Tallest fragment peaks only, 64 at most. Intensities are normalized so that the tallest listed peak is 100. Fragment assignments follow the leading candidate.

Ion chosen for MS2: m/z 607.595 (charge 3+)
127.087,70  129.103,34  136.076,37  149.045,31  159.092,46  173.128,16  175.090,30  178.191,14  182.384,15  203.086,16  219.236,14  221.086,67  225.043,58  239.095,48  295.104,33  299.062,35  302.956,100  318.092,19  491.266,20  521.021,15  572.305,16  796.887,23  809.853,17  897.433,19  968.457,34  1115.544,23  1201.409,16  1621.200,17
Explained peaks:
* 897.433 = y7
* 968.457 = y8 +A
* 1115.544 = y9 +F
* 809.853 = y13(2+)
* 203.086 = b2 +AM
* 129.103 = y1-18
* 175.090 = a2
* 318.092 = internal DSD
* 136.076 = imm. Y
* 159.092 = imm. W
Top hit: AMDSDWFAENYMGRK - probable
Calculated monoisotopic mass: 1819.7658 Da | Intensity explained: 31% | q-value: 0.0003 | Residues whose order the peaks leave open: A1-M2, D3-W6, E9-K15

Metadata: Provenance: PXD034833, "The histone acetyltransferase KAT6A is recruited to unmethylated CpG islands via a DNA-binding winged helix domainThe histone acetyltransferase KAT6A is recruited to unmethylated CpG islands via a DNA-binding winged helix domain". Source organism: Homo sapiens. Proteins were digested with trypsin. Tandem mass spectra were obtained on Q Exactive HF by means of HCD fragmentation.